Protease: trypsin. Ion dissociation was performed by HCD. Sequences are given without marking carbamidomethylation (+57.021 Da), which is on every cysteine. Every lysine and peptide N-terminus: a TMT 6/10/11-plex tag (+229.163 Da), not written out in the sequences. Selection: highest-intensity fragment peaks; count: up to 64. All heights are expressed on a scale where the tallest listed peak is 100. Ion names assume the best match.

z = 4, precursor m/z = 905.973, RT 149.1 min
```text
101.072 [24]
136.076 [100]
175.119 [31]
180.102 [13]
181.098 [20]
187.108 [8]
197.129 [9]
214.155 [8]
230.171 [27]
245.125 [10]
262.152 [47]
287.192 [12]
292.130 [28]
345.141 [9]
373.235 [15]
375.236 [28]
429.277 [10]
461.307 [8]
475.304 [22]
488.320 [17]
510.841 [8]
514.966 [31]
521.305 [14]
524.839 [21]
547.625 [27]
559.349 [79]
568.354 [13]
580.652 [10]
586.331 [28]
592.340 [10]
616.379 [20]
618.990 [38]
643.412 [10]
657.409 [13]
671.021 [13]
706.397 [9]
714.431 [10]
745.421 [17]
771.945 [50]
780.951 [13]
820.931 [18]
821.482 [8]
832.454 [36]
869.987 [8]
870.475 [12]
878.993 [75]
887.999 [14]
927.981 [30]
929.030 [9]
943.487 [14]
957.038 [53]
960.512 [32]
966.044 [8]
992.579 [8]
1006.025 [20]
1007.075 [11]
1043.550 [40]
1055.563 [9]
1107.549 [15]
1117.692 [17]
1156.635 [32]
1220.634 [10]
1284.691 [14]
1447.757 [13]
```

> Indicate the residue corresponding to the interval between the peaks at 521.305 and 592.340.
Gap 71.035: alanine (A), residue mass 71.037.

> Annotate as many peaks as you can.
175.119 [y1 +R] | 262.152 [y2 +S] | 375.236 [y3 +L] | 488.320 [y4 +L] | 616.379 [y5 +Q] | 745.421 [y6 +E] | 832.454 [y7 +S] | 960.512 [y8 +Q] | 1107.549 [y9 +M[Oxidation]] | 1220.634 [y10 +L] | 287.192 [b1 +G] | 521.305 [b3 +PH] | 592.340 [b4 +A] | 475.304 [b5^2 +K] | 524.839 [b6^2 +V] | 706.397 [b9^2 +S[Phospho]PV] | 820.931 [b11^2 +ND] | 547.625 [b11^3] | 870.475 [b12^2 +V] | 580.652 [b12^3] | 927.981 [b13^2 +D] | 618.990 [b13^3] | 1006.025 [b15^2 +VG] | 671.021 [b15^3] | 1055.563 [b16^2 +V] | 245.125 [y2-NH3] | 943.487 [y8-NH3] | 1043.550 [y9-CH4SO] | 1156.635 [y10-CH4SO] | 1284.691 [y11-CH4SO] | 1447.757 [y12-CH4SO] | 1117.692 [b7-H3PO4] | 559.349 [b7-H3PO4^2] | 657.409 [b9-H3PO4^2] | 714.431 [b10-H3PO4^2] | 771.945 [b11-H3PO4^2] | 821.482 [b12-H3PO4^2] | 878.993 [b13-H3PO4^2] | 957.038 [b15-H3PO4^2] | 197.129 [internal-PV] | 292.130 [internal-YQ] | 345.141 [internal-QSE] | 101.072 [imm. Q] | 136.076 [imm. Y] | 230.171 [whole tag]

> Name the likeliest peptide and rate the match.
- GPHAKVS[Phospho]PVNDVDVGVYQLM[Oxidation]QSEQLLSR (99%)

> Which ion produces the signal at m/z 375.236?
The peak at m/z 375.236 is y3: the last 3 residues (LSR), charge 1+.